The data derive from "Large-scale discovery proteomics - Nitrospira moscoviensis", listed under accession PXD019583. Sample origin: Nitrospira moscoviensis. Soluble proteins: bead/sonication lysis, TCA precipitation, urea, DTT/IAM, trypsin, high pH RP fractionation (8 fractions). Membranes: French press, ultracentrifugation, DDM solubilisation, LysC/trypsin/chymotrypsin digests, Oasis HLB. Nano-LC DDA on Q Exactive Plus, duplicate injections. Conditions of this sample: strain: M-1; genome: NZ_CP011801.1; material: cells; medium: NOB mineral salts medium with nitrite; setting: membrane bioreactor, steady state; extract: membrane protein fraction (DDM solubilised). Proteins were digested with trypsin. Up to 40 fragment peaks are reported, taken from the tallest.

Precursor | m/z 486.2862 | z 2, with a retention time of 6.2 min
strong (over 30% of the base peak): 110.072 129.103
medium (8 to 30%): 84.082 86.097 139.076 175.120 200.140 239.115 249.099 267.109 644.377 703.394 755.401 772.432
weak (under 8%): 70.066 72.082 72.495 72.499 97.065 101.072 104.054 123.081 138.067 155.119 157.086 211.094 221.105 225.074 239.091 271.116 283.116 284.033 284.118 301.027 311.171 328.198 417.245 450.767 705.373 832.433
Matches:
- AKQGGILER (prob. 0.99)
Mods: none
Calculated mass: 970.5560 Da
Bond coverage: 5 of 8
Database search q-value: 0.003
Protein: Large ribosomal subunit protein uL24 (rplX, A0A0K2G9M7)
Residues: 61-69
Species: Nitrospira moscoviensis
Order not shown by the fragments: G4-I6, L7-E8
Assignments: {"y1": 175.120, "y7": 772.432, "y6": 644.377, "imm K-NH3": 84.082, "b2": 200.140, "imm L/I": 86.097, "y7-NH3": 755.401, "y3": 417.245, "imm Q": 101.072, "y8 2+": 450.767, "b3": 328.198, "b3-NH3": 311.171}